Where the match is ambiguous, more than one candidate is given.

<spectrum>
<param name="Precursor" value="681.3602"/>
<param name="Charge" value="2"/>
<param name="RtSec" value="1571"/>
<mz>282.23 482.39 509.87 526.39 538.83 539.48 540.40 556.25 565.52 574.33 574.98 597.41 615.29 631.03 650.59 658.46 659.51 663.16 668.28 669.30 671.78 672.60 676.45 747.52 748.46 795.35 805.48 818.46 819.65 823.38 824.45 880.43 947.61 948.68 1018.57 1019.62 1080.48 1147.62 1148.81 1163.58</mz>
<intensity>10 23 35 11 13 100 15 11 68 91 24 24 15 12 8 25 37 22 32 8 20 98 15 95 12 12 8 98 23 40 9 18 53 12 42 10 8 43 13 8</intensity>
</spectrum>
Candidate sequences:
* TIEAEAAHGTVTR[+6.0201], probability 99%
Modifications: a heavy SILAC label on R13
Cleavages seen: 10 of 12
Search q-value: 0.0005
Protein: Isocitrate dehydrogenase [NADP], mitochondrial (Idh2, P54071)
Position in protein: 341-353
Observed mass: 1360.706 Da
Order not fixed by the main ion series: T10-V11, T12-R13
Ions assigned:
282.23: y2
482.39: y4
539.48: y5
676.45: y6
747.52: y7
818.46: y8
947.61: y9
1018.57: y10
509.87: y10^2
1147.62: y11
574.33: y11^2
631.03: y12^2
615.29: b6
823.38: b8
880.43: b9
1080.48: b11
526.39: b5-18
597.41: b6-18
668.28: b7-18
805.48: b8-18
1163.58: b12-18
658.46: y6-18 or a7
672.60: prec-18^2
540.40: y5 13C
669.30: b7-18 13C
748.46: y7 13C
819.65: y8 13C
824.45: b8 13C
948.68: y9 13C
1019.62: y10 13C
1148.81: y11 13C

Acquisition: The analysed material came from Mus musculus. Conditions of this sample: strain: TtT/GF; material: cultured cells; silac mix: vehicle (light) and TGFβ (heavy); fraction: fraction 9. Protease: trypsin. Data acquired on LTQ Orbitrap. Low-resolution MS/MS; allow 0.5 m/z on fragment masses.